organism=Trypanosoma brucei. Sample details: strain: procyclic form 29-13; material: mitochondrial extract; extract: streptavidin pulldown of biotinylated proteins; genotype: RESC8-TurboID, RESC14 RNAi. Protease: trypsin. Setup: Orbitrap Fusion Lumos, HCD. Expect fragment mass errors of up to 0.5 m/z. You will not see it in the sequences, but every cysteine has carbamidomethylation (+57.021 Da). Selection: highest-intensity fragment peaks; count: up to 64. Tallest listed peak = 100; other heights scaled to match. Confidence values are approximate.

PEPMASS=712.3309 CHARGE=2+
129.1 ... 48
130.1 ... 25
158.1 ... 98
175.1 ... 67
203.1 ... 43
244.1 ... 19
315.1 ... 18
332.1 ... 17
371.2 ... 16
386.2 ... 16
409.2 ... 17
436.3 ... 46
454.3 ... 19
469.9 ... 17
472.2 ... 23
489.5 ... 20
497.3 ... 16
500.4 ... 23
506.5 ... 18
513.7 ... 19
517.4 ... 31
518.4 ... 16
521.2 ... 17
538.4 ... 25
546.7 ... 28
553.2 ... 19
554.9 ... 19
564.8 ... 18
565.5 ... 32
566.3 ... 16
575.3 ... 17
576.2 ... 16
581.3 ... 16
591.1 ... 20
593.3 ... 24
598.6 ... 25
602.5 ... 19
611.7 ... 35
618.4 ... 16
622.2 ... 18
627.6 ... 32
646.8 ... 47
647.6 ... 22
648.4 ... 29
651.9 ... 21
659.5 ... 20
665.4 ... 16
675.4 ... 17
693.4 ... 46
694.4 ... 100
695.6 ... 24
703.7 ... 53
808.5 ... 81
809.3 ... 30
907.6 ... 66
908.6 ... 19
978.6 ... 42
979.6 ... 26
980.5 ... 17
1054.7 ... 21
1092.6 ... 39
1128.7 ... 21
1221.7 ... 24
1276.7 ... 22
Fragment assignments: {"436.3": "y4", "565.5": "y5 +E", "693.4": "y6 +K", "808.5": "y7 +D", "907.6": "y8 +V", "454.3": "y8(2+)", "978.6": "y9 +A", "1092.6": "y10 +N", "546.7": "y10(2+)", "1221.7": "y11 +E", "611.7": "y11(2+)", "646.8": "y12(2+) +A", "203.1": "b2 +MA", "332.1": "b3 +E", "517.4": "b5 +NA", "675.4": "y6-H2O", "175.1": "a2 or y1", "703.7": "precursor-H2O(2+)", "566.3": "y5 isotope", "809.3": "y7 isotope", "908.6": "y8 isotope", "979.6": "y9 isotope"}
Rank 1: MAENAVDKESSSR
How sure: 99%
Alternatives: nothing close
PTMs: none; Precursor error: +4.5 ppm; Cleavages seen: 9 of 12; Protein match: ODAD1 central coiled coil region domain-containing protein (Tb07.10C21.340, Q582I1); Precursor neutral mass: 1422.647 Da; Residues the ladder does not order: S10-R13